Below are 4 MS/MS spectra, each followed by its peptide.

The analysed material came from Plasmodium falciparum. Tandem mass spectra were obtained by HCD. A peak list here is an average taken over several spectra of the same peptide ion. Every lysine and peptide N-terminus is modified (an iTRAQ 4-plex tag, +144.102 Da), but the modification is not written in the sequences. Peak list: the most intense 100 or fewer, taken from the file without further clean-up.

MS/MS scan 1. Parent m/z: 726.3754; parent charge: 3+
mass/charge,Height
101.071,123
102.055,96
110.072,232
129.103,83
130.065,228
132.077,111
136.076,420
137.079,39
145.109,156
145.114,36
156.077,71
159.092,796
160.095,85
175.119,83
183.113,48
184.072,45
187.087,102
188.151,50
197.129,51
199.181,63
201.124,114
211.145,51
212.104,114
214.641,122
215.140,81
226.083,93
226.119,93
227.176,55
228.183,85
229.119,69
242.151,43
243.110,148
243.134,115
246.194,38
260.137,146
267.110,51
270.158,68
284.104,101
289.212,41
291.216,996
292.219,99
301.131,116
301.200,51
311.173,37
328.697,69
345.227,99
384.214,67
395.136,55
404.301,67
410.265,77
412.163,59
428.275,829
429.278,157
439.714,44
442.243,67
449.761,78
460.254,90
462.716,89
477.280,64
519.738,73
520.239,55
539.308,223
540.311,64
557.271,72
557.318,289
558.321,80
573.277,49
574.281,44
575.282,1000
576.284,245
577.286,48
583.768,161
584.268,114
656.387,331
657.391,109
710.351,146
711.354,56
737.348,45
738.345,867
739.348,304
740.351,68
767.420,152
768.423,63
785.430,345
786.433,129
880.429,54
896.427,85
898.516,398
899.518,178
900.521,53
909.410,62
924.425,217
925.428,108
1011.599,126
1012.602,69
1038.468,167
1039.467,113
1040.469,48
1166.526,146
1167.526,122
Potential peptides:
1. DLSDYWNQLLEVEHK - 0.99
Formula: C93[13C]6H149N23[15N]2O30
Explained intensity: 82%
Bonds covered: 13 of 14
Residues the ladder does not order: L2-S3
Peak annotations:
291.216	y1
428.275	y2
214.641	y2++
557.318	y3
656.387	y4
328.697	y4++
785.430	y5
898.516	y6
449.761	y6++
1011.599	y7
260.137	b1
460.254	b3
575.282	b4
738.345	b5
924.425	b6
1038.468	b7
1166.526	b8
410.265	y2-H2O
539.308	y3-H2O
270.158	y3-H2O++
767.420	y5-H2O
384.214	y5-H2O++
442.243	b3-H2O
557.271	b4-H2O
345.227	a2
710.351	a5
896.427	a6
183.113	internal LS-H2O
199.181	internal LL-CO
201.124	internal LS
215.140	internal LE-CO
227.176	internal LL
229.119	internal EV
242.151	internal QL
243.110	internal NQ
243.134	internal LE
267.110	internal EH
301.131	internal WN
101.071	imm(Q)
102.055	imm(E)
110.072	imm(H)
136.076	imm(Y)
159.092	imm(W)
145.109	intact tag
137.079	imm(Y) 13C
160.095	imm(W) 13C
292.219	y1 13C
429.278	y2 13C
540.311	y3-H2O 13C
558.321	y3 13C
576.284	b4 13C
577.286	b4 13C2
657.391	y4 13C
711.354	a5 13C
739.348	b5 13C
740.351	b5 13C2
768.423	y5-H2O 13C
786.433	y5 13C
899.518	y6 13C
900.521	y6 13C2
925.428	b6 13C
1012.602	y7 13C
1039.467	b7 13C
1040.469	b7 13C2
1167.526	b8 13C

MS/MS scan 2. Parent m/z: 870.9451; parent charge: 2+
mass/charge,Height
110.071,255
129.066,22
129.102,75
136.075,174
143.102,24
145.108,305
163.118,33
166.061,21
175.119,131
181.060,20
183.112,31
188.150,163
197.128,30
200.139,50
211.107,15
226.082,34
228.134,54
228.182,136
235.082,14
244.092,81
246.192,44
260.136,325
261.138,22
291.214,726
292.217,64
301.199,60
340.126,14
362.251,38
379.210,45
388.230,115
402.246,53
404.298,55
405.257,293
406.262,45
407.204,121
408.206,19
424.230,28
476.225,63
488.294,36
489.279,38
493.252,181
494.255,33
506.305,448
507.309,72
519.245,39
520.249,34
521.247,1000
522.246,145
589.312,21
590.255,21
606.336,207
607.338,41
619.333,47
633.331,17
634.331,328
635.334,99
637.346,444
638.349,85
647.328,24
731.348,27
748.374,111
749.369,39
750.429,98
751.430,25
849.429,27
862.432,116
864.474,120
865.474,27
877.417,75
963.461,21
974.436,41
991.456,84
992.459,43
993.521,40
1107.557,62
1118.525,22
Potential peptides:
1. DFNINENIMTNK - 0.99
Formula: C69[13C]6H121N19[15N]2O24S
Explained intensity: 80%
Bonds covered: 11 of 11
Residues the ladder does not order: none
Peak annotations:
291.214	y1
405.257	y2
506.305	y3
637.346	y4
750.429	y5
864.474	y6
993.521	y7
1107.557	y8
260.136	b1
407.204	b2
521.247	b3
634.331	b4
748.374	b5
877.417	b6
991.456	b7
388.230	y2-NH3
488.294	y3-H2O
489.279	y3-NH3
619.333	y4-H2O
424.230	y6-NH3++
731.348	b5-NH3
974.436	b7-NH3
379.210	a2
493.252	a3
606.336	a4
849.429	a6
963.461	a7
862.432	prec-NH3++
200.139	internal NI-CO
226.082	internal NE-H2O
228.134	internal NI
244.092	internal NE
145.108	intact tag
261.138	b1 13C
292.217	y1 13C
406.262	y2 13C
408.206	b2 13C
494.255	a3 13C
507.309	y3 13C
522.246	b3 13C
607.338	a4 13C
635.334	b4 13C
638.349	y4 13C
749.369	b5 13C
751.430	y5 13C
865.474	y6 13C
992.459	b7 13C

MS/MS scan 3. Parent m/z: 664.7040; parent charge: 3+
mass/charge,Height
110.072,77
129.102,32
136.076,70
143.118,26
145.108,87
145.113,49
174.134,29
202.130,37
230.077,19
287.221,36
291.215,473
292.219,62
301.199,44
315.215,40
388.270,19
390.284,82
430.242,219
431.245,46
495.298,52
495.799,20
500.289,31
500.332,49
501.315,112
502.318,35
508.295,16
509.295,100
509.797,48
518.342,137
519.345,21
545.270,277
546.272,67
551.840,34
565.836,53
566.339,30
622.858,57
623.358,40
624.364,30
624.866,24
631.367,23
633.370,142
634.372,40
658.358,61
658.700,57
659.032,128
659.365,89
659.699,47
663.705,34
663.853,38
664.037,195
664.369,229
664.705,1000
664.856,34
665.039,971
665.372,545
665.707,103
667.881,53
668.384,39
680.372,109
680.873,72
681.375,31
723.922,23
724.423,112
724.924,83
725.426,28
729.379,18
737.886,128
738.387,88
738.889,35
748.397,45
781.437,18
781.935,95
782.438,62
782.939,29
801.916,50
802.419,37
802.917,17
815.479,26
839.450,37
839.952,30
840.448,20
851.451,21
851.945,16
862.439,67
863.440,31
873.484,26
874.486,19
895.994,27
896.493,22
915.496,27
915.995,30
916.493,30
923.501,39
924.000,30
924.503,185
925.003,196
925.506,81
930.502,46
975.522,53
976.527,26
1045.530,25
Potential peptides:
1. GLDDLSKLNDDQVK - 0.99
Formula: C77[13C]9H146N21[15N]3O29
Explained intensity: 78%
Bonds covered: 12 of 13
Residues the ladder does not order: S6-K7
Peak annotations:
291.215	y1
390.284	y2
518.342	y3
633.370	y4
748.397	y5
862.439	y6
975.522	y7
667.881	y9++
724.423	y10++
781.935	y11++
839.450	y12++
895.994	y13++
202.130	b1
315.215	b2
430.242	b3
545.270	b4
658.358	b5
509.295	b7++
565.836	b8++
622.858	b9++
680.372	b10++
737.886	b11++
801.916	b12++
851.451	b13++
500.332	y3-H2O
501.315	y3-NH3
500.289	b7-H2O++
729.379	b11-NH3++
174.134	a1
287.221	a2
659.032	prec-NH3+++
664.705	prec+++
230.077	internal ND
145.108	intact tag
292.219	y1 13C
431.245	b3 13C
502.318	y3-NH3 13C
509.797	b7++ 13C
519.345	y3 13C
546.272	b4 13C
566.339	b8++ 13C
623.358	b9++ 13C
634.372	y4 13C
659.365	prec-NH3+++ 13C
659.699	prec-NH3+++ 13C2
665.039	prec+++ 13C
665.372	prec+++ 13C2
665.707	prec+++ 13C3
668.384	y9++ 13C
680.873	b10++ 13C
681.375	b10++ 13C2
724.924	y10++ 13C
725.426	y10++ 13C2
738.387	b11++ 13C
738.889	b11++ 13C2
782.438	y11++ 13C
782.939	y11++ 13C2
802.419	b12++ 13C
802.917	b12++ 13C2
839.952	y12++ 13C
840.448	y12++ 13C2
851.945	b13++ 13C
863.440	y6 13C
896.493	y13++ 13C
976.527	y7 13C

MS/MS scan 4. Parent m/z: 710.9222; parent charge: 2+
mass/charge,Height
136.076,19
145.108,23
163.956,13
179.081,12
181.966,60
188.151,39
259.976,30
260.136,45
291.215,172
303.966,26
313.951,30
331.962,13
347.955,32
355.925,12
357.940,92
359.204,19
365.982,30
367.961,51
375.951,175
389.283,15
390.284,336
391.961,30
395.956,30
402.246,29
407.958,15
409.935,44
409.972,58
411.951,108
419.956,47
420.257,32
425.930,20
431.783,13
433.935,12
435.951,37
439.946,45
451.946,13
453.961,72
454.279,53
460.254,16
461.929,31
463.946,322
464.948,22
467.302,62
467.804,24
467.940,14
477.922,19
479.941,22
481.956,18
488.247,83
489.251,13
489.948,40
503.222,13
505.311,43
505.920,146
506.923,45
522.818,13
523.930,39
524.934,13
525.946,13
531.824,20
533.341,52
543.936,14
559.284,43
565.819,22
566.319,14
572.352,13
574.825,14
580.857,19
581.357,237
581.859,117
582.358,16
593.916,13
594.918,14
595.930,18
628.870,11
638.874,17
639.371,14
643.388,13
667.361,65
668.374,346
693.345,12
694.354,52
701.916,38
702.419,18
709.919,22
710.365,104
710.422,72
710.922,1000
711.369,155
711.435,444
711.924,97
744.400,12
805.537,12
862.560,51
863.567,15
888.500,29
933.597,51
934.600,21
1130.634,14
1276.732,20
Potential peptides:
1. DVEAGKIEK - 0.99
Formula: C54[13C]9H109N14[15N]3O19
Explained intensity: 46%
Bonds covered: 8 of 8
Residues the ladder does not order: none
Peak annotations:
291.215	y1
420.257	y2
533.341	y3
805.537	y4
862.560	y5
431.783	y5++
933.597	y6
467.302	y6++
531.824	y7++
581.357	y8++
260.136	b1
359.204	b2
488.247	b3
559.284	b4
888.500	b6
1130.634	b8
565.819	b8++
402.246	y2-H2O
522.818	y7-H2O++
572.352	y8-H2O++
460.254	a3
701.916	prec-H2O++
710.922	prec++
145.108	intact tag
467.804	y6++ 13C
489.251	b3 13C
566.319	b8++ 13C
581.859	y8++ 13C
582.358	y8++ 13C2
702.419	prec-H2O++ 13C
711.435	prec++ 13C
711.924	prec++ 13C2
863.567	y5 13C
934.600	y6 13C